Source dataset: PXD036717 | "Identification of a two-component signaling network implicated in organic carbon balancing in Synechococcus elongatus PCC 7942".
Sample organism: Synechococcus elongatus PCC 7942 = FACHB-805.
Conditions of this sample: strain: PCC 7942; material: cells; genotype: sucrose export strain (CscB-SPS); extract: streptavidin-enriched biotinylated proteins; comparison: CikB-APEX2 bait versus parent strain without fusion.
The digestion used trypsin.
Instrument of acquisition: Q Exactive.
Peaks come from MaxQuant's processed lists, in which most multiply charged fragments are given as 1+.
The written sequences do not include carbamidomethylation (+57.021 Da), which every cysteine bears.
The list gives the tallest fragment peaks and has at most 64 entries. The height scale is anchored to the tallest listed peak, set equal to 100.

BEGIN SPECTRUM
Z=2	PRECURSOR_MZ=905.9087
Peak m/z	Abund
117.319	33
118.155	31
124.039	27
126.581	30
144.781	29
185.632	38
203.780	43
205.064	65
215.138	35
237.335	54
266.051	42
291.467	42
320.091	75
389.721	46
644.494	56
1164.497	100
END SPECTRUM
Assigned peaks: [(1164.497, "y11"), (205.064, "b2"), (320.091, "b3")]
Candidate peptides:
* GM[+15.9949]DITIVTSANSDEEGR [0.60]